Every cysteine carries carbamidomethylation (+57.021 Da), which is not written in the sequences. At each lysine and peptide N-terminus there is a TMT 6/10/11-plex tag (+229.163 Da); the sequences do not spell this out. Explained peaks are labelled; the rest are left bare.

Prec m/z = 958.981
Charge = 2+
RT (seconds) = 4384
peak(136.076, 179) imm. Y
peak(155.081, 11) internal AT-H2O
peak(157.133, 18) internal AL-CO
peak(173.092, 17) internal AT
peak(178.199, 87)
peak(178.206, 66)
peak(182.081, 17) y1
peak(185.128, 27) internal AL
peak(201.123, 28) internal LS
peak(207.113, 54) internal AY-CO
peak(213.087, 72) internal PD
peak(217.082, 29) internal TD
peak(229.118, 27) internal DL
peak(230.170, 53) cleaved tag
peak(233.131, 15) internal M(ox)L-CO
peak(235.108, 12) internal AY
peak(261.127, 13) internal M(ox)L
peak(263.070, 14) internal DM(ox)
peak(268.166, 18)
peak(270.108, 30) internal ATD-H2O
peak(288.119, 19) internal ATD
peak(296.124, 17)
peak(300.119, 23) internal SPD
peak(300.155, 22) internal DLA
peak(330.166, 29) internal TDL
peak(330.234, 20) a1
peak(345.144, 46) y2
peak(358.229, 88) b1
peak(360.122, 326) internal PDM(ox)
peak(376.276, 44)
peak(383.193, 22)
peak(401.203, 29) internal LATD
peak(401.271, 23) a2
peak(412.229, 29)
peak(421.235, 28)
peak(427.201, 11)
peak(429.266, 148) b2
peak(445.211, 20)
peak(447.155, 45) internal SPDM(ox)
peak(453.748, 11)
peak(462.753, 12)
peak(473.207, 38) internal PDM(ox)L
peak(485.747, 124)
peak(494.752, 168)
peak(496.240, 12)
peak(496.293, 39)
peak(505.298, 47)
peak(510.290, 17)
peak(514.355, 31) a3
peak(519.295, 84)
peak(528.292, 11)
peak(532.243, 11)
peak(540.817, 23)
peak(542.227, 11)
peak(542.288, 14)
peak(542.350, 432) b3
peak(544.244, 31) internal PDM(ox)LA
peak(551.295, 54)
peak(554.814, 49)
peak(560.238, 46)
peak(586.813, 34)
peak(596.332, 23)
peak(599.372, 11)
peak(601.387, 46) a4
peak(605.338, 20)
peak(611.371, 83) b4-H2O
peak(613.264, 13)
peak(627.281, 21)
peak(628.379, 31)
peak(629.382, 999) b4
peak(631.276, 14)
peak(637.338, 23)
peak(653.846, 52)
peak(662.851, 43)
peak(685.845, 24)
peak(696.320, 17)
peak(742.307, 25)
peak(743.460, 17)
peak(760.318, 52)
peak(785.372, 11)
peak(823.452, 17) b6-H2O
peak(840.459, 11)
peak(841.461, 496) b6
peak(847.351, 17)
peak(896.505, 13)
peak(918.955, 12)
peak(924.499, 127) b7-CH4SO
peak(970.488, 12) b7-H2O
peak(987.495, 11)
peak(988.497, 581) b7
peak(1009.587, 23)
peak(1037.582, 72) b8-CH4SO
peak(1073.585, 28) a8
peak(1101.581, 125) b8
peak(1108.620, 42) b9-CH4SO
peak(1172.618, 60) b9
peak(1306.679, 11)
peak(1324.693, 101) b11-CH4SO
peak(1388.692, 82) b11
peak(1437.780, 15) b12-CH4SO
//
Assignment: QALSPDM(ox)LATDLAYY - confident
Theoretical neutral mass: 1915.9440 Da | Bonds covered: 11 of 14 | Taxon: Mus musculus | Measured neutral mass: 1915.947 Da | Specificity: one end was not made by the enzyme

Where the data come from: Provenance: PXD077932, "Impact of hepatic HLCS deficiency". Sample origin: Mus musculus. Sample details: run type: fraction series; material: liver; genotype: Hlcs floxed; time: 24 h fasted; tmt mix: eGFP-injected control and iCre-injected Hlcs liver knockout; fraction: 15. Digestion enzyme: trypsin. Fragmentation by HCD; spectra measured on Orbitrap Fusion Lumos.